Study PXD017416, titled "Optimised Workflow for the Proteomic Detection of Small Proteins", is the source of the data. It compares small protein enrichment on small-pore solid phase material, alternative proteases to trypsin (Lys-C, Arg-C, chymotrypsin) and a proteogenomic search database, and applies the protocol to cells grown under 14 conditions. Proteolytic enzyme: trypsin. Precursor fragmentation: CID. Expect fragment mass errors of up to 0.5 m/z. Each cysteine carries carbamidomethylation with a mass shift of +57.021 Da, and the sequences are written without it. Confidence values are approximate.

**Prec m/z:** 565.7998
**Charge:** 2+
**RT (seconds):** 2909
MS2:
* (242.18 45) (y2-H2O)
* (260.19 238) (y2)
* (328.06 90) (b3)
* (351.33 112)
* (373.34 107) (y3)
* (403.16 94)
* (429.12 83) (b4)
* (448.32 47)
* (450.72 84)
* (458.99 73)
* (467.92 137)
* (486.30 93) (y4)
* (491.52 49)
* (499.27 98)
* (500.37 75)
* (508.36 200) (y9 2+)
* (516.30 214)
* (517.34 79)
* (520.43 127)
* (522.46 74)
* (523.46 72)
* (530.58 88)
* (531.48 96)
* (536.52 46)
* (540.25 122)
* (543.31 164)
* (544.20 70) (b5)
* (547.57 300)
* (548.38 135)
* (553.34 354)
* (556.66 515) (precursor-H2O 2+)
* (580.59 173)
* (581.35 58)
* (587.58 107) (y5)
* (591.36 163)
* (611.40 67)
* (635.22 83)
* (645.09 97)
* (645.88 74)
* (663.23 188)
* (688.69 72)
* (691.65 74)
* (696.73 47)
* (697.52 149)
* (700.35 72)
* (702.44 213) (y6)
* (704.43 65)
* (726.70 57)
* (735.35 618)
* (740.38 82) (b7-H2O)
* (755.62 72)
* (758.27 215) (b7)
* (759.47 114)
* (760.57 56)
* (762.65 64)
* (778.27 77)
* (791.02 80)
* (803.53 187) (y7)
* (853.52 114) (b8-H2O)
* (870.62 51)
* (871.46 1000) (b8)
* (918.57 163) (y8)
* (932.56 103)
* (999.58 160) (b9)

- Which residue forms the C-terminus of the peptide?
  Leucine or isoleucine [L/I].

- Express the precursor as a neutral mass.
  Multiplying (m/z − 1.00728) by 2 gives a neutral mass of 1129.585 Da.

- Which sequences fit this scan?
  DPDTDTLLKL (very strong)

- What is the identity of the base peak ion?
  The peak at m/z 871.46 belongs to b8, i.e. the first 8 residues (DPDTDTLL), charge 1+.

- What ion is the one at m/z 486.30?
  At m/z 486.30: y4, corresponding to the last 4 residues (LLKL), charge 1+.

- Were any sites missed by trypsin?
  The chain stayed uncut after K9, which makes 1.